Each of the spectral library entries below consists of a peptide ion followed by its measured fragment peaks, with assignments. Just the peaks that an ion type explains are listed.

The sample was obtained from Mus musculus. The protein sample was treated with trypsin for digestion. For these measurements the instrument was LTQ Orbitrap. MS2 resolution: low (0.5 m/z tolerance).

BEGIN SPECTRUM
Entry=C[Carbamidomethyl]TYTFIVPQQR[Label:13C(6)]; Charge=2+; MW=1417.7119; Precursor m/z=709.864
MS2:
508.17 [2] = b4-H2O
534.33 [100] = y4
633.46 [27] = y5
673.32 [6] = b5
674.29 [3] = b5 isotope
700.97 [19] = parent-H2O++
746.52 [21] = y6
768.28 [8] = b6-H2O
885.37 [38] = b7
893.65 [8] = y7
994.59 [6] = y8
1157.82 [4] = y9
1238.54 [2] = b10
END SPECTRUM
Certainty: firm, 99%

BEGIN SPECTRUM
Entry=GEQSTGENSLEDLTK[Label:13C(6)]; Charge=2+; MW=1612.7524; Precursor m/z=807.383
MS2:
367.32 [7] = y3
385.24 [10] = b4-NH3
482.40 [24] = y4
485.22 [8] = b5-H2O
503.34 [11] = b5
611.49 [27] = y5
671.44 [10] = b7-H2O
689.39 [11] = b7
705.47 [28] = y13-H2O++
714.55 [33] = y13++
724.54 [12] = y6
798.16 [77] = parent-H2O++
925.55 [49] = y8
1003.56 [7] = b10
1054.67 [14] = y9
1093.70 [7] = y10-H2O
1111.56 [100] = y10
1114.58 [8] = b11-H2O
1132.56 [11] = b11
1212.76 [29] = y11
1299.63 [45] = y12
1360.74 [15] = b13
1461.58 [20] = b14
END SPECTRUM
Certainty: firm, 99%

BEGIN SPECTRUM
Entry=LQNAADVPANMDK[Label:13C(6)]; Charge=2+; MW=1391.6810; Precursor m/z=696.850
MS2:
470.12 [3] = a5
498.24 [8] = b5
513.11 [5] = y4
595.09 [6] = b6-H2O
613.17 [12] = b6
681.25 [100] = y6
682.26 [7] = y6 isotope
687.89 [15] = parent-H2O++
712.22 [11] = b7
780.29 [25] = y7
895.28 [36] = y8
966.33 [56] = y9
1037.29 [10] = y10
1151.25 [49] = y11
1152.11 [2] = y11 isotope
1240.35 [3] = b12
END SPECTRUM
Certainty: firm, 99%

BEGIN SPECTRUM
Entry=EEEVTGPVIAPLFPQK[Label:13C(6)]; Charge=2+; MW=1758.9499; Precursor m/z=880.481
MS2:
378.43 [40] = y3
388.13 [8] = b3
469.28 [11] = b4-H2O
525.49 [20] = y4
570.38 [18] = b5-H2O
627.24 [9] = b6-H2O
645.21 [17] = b6
735.73 [64] = y6
751.61 [10] = y14++
806.63 [100] = y7
816.17 [9] = y15++
841.36 [24] = b8
919.79 [24] = y8
954.37 [43] = b9
1007.58 [24] = b10-H2O
1025.55 [62] = b10
1115.72 [85] = y10
1172.86 [76] = y11
1235.69 [17] = b12
1273.95 [67] = y12
1364.69 [25] = b13-H2O
1372.84 [20] = y13
1382.70 [73] = b13
1607.99 [11] = b15
END SPECTRUM
Certainty: firm, 99%

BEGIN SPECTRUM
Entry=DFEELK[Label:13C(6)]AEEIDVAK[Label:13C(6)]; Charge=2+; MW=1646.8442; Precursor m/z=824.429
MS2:
323.32 [11] = y3
392.08 [7] = b3
438.35 [8] = y4
521.15 [19] = b4
551.49 [14] = y5
620.04 [11] = y11-H2O++
628.92 [12] = y11++
634.28 [18] = b5
684.50 [10] = y12-H2O++
693.59 [14] = y12++
767.20 [100] = y13++
791.50 [7] = y7-H2O
809.51 [29] = y7
815.70 [32] = parent-H2O++
839.53 [10] = b7
862.48 [6] = y8-H2O
880.54 [75] = y8
881.43 [11] = y8 isotope
968.57 [13] = b8
1014.66 [55] = y9
1097.59 [12] = b9
1127.73 [27] = y10
1210.68 [11] = b10
1256.68 [6] = y11
1325.60 [29] = b11
1326.68 [6] = b11 isotope
1424.70 [12] = b12
1495.84 [12] = b13
END SPECTRUM
Certainty: firm, 99%

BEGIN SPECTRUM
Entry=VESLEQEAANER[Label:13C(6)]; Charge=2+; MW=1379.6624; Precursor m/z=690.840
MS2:
201.33 [7] = a2
229.14 [12] = b2
310.37 [14] = y2
424.14 [30] = y3
495.29 [31] = y4
558.47 [8] = b5
566.46 [38] = y5
658.32 [7] = a6
668.35 [7] = b6-H2O
677.50 [11] = y6-H2O
681.71 [100] = parent-H2O++
823.48 [34] = y7
886.60 [10] = b8
952.47 [16] = y8
1065.62 [15] = y9
1071.49 [10] = b10
1152.70 [60] = y10
1153.59 [34] = y10 isotope
END SPECTRUM
Certainty: firm, 99%